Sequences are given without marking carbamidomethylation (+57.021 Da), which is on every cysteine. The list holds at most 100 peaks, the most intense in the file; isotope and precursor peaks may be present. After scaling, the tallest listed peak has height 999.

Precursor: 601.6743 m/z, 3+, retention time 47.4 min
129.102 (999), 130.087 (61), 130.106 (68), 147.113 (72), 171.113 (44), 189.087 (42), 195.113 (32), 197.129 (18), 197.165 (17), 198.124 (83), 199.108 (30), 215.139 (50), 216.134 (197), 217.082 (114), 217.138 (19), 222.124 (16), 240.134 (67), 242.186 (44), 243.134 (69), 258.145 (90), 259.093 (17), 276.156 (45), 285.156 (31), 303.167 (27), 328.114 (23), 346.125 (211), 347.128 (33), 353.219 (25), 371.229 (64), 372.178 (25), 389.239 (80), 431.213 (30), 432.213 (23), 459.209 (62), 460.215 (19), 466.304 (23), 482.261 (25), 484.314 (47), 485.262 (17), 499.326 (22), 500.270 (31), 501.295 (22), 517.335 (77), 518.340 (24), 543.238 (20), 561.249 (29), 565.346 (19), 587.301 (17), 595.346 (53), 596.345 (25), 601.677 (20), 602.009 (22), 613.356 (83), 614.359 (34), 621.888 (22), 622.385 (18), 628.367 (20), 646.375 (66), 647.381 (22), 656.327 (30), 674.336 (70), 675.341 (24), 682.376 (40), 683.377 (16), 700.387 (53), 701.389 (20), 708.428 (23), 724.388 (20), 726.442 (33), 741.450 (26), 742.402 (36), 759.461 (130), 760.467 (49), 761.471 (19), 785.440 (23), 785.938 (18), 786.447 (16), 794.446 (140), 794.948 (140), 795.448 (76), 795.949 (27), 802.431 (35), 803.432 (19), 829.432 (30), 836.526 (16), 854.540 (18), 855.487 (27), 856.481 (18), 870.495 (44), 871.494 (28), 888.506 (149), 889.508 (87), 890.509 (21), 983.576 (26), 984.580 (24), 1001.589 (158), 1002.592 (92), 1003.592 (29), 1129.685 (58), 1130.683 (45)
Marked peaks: 147.11 y1+ +K, 276.16 y2+ +E, 389.24 y3+ +L, 517.34 y4+ +K, 646.38 y5+ +E, 759.46 y6+ +L, 888.51 y7+ +E, 1001.59 y8+ +I, 501.30 y8++, 1129.69 y9+ +K, 565.35 y9++, 621.89 y10++ +I, 794.45 y13++ +SEE, 216.13 b2+ +SK, 303.17 b3+ +S, 561.25 b5+ +EE, 674.34 b6+ +I, 802.43 b7+ +K, 129.10 y1-H2O+, 130.09 y1-NH3+, 258.15 y2-H2O+, 371.23 y3-H2O+, 499.33 y4-H2O+, 628.37 y5-H2O+, 741.45 y6-H2O+, 870.50 y7-H2O+, 983.58 y8-H2O+, 785.44 y13-H2O++, 198.12 b2-H2O+, 199.11 b2-NH3+, 285.16 b3-H2O+, 543.24 b5-H2O+, 656.33 b6-H2O+, 601.68 parent+++, 189.09 internal-SE-CO, 215.14 internal-EI-CO, 217.08 internal-SE, 242.19 internal-IK, 243.13 internal-EI, 259.09 internal-EE, 328.11 internal-SEE-H2O, 346.13 internal-SEE, 372.18 internal-EEI, 459.21 internal-SEEI, 484.31 internal-EIKI, 485.26 internal-IELE, 500.27 internal-EEIK, 130.11 y1-H2O+ M+1, 217.14 b2+ M+1, 347.13 internal-SEE M+1, 460.22 internal-SEEI M+1, 518.34 y4+ M+1, 602.01 parent+++ M+1, 622.39 y10++ M+1, 647.38 y5+ M+1, 675.34 b6+ M+1, 760.47 y6+ M+1, 761.47 y6+ M+2, 785.94 y13-H2O++ M+1, 794.95 y13++ M+1, 795.45 y13++ M+2, 795.95 y13++ M+3, 803.43 b7+ M+1, 871.49 y7-H2O+ M+1, 889.51 y7+ M+1, 890.51 y7+ M+2, 984.58 y8-H2O+ M+1, 1002.59 y8+ M+1, 1003.59 y8+ M+2, 1130.68 y9+ M+1
Peptide: SKSEEIKIELEKLEK, very high
Theoretical neutral mass: 1802.0037 Da | Backbone bonds with an ion: 12 of 14 | From protein: HAUS augmin-like complex subunit 1 (HAUS1, Q96CS2) | Location: 131-145 | Protein's organism: Homo sapiens | Measured neutral mass: 1802.001 Da | Order not fixed by the main ion series: S1-K2

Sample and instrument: The sample material stems from Homo sapiens. Proteolytic enzyme: trypsin. The experiment used HCD for fragmentation.